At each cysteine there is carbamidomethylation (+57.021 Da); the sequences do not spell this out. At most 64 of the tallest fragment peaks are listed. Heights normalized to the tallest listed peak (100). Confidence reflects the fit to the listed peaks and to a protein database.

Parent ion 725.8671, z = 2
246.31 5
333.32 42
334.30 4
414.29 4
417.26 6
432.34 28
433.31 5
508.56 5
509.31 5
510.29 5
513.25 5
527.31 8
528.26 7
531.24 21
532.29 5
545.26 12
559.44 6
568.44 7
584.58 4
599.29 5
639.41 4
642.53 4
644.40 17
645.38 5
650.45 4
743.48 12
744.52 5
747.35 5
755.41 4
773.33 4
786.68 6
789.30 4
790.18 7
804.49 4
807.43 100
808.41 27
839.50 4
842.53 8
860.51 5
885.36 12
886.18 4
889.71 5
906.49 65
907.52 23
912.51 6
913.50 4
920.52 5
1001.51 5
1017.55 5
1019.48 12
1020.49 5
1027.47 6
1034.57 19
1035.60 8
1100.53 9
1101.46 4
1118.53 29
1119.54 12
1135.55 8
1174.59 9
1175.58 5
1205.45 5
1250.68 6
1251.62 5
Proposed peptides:
1) LSDTQVEM(ox)VVSAR, probability 99%
Formula: C59H103N17O23S | Monoisotopic mass: 1449.7133 Da | Precursor neutral mass: 1449.720 Da | Stretches of unproven order: L1-S2, A12-R13
Explained peaks: 246.31 [y2] | 333.32 [y3] | 414.29 [y4-H2O] | 417.26 [b4] | 432.34 [y4] | 433.31 [y4 iso1] | 513.25 [y5-H2O] | 527.31 [b5-H2O] | 531.24 [y5] | 532.29 [y5 iso1] | 545.26 [b5] | 568.44 [y10(2+)] | 644.40 [b6] | 645.38 [b6 iso1] | 755.41 [b7-H2O] | 773.33 [b7] | 807.43 [y7] | 808.41 [y7 iso1] | 906.49 [y8] | 907.52 [y8 iso1] | 920.52 [b8] | 1001.51 [b9-H2O] | 1017.55 [y9-NH3] | 1019.48 [b9] | 1020.49 [b9 iso1] | 1034.57 [y9] | 1035.60 [y9 iso1] | 1100.53 [b10-H2O] | 1118.53 [b10] | 1119.54 [b10 iso1] | 1135.55 [y10] | 1205.45 [b11] | 1250.68 [y11] | 1251.62 [y11 iso1]

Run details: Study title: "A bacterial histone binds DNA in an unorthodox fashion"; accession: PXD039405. The sample: organism: Bdellovibrio bacteriovorus; material: cells; extract: sucrose gradient top fraction (soluble cytosolic proteins); method: LTQ Orbitrap Velos, CID, 120 min stepped gradient. Proteins were cut into peptides with trypsin. The method of fragmentation was CID. Fragments were measured at unit resolution, so match them within 0.5 m/z.